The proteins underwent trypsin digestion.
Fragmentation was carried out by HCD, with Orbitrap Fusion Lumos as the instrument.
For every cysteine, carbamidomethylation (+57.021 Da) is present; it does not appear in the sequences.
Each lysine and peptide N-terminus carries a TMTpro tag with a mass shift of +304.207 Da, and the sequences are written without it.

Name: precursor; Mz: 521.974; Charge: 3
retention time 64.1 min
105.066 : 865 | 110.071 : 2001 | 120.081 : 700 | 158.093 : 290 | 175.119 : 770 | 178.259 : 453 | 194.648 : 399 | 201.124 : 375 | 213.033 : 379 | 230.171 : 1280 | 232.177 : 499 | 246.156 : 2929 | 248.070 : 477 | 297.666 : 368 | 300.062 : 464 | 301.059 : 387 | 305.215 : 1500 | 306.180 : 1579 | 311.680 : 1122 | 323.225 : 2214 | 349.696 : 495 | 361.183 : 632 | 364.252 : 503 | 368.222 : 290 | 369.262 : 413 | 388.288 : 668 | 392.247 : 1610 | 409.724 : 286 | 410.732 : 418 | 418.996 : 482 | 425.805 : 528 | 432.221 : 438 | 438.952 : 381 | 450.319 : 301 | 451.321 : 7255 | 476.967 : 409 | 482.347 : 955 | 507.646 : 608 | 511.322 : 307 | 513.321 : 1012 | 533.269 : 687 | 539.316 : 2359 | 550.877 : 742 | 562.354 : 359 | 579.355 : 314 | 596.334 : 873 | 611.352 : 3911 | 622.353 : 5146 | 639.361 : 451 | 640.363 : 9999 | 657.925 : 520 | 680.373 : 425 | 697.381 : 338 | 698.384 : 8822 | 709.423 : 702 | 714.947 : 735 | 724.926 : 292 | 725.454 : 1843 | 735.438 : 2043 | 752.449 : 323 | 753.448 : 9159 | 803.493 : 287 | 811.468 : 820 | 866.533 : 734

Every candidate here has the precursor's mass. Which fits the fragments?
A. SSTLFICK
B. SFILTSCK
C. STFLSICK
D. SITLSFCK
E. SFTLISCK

Option E.

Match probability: 99%
Assigned peaks:
* 640.363 = b3
* 753.448 = b4
* 698.384 = y3
* 451.321 = y1
* 622.353 = b3-H2O
* 611.352 = y2
* 539.316 = b2
* 735.438 = b4-H2O
* 725.454 = a4
* 392.247 = b1
* 306.180 = y2^2+
* 305.215 = whole tag
* 811.468 = y4
* 866.533 = b5
* 120.081 = imm. F
* 364.252 = a1
* 349.696 = y3^2+
* 248.070 = int SC
* 680.373 = y3-H2O
* 201.124 = int IS
* 297.666 = y2-NH3^2+
* 511.322 = a2